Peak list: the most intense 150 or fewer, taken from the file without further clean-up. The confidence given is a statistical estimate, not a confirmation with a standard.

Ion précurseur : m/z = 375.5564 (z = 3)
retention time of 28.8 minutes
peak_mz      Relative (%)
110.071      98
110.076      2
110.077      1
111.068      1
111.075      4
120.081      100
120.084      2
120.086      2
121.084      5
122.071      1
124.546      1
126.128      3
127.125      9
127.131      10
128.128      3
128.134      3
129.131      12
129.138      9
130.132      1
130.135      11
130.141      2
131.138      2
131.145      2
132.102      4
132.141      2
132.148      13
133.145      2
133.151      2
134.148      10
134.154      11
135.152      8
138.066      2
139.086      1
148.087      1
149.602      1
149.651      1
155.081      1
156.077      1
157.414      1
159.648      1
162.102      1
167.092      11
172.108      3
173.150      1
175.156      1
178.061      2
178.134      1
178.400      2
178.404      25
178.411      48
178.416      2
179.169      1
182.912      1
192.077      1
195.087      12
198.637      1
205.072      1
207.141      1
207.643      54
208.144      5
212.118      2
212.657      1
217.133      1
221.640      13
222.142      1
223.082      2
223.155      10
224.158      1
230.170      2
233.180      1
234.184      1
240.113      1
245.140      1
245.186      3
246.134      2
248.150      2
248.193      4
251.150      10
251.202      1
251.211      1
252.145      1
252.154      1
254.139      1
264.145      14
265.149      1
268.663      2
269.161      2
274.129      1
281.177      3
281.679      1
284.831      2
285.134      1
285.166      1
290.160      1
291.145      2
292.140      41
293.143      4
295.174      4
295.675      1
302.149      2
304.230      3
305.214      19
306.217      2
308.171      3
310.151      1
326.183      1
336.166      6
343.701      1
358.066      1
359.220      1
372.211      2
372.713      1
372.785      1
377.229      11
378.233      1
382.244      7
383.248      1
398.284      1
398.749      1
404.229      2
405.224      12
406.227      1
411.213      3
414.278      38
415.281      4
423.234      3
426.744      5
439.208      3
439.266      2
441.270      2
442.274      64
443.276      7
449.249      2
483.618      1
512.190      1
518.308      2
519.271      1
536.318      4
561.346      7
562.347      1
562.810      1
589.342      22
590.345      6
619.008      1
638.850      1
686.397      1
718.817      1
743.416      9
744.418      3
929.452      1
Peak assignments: H immonium 110.071, F immonium 120.081, F immonium isotope 121.084, reporter 126.128, reporter 127.125, reporter 127.131, reporter 128.128, reporter 128.134, reporter 129.131, reporter 129.138, reporter 130.132, reporter 130.135, reporter 130.141, reporter 131.138, reporter 131.145, reporter 132.141, reporter 132.148, reporter 133.145, reporter 133.151, reporter 134.148, reporter 134.154, reporter 135.152, PG internal 155.081, GH-CO internal 167.092, GH internal 195.087, b1(2+) 221.640, b1(2+) isotope 222.142, HL-CO internal 223.155, HL-CO internal isotope 224.158, y2 245.186, HL internal 251.150, y5(2+) 268.663, PGH internal 292.140, PGH internal isotope 293.143, b2(2+) 295.174, b2(2+) isotope 295.675, FPG internal 302.149, intact tag 305.214, intact tag isotope 306.217, GHL internal 308.171, b3(2+) 343.701, b4(2+) 372.211, b4(2+) isotope 372.713, y3 382.244, y3 isotope 383.248, PGHL internal 405.224, PGHL internal isotope 406.227, a1 414.278, a1 isotope 415.281, FPGH internal 439.208, y4 439.266, b1 442.274, b1 isotope 443.276, y5 536.318, a2 561.346, a2 isotope 562.347, b2 589.342, b2 isotope 590.345, b3 686.397, b4 743.416, b4 isotope 744.418
Peptide: [TMTpro]-HFPGHLL (confidence 85%)
Modifications: a TMTpro tag on the N-terminus
Chemical formula: C48[13C]7H82N12[15N]2O11
Calculated mass: 1123.6463 Da
Explained intensity: 70%
Backbone bonds with an ion: 5 of 6
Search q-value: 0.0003
Protein match: Leucyl-cystinyl aminopeptidase (LNPEP, Q9UIQ6)
Position in protein: 934-940
Organism: Homo sapiens
Measured neutral mass: 1123.647 Da
Peptide ends: one end was not made by the enzyme
Order not shown by the fragments: none

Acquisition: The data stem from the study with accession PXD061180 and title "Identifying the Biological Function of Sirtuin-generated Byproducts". The sample comes from Homo sapiens. Experimental condition: strain: HCT116; material: cell lysate; extract: soluble fraction after 48-58 °C heat gradient; multiplexed treatments: water control, O-acetyl-ADP-ribose, ADP-ribose, nicotinamide, NAD, AMP (1 mM each). enzyme=trypsin. Fragmentation by HCD; spectra measured on Orbitrap Fusion Lumos.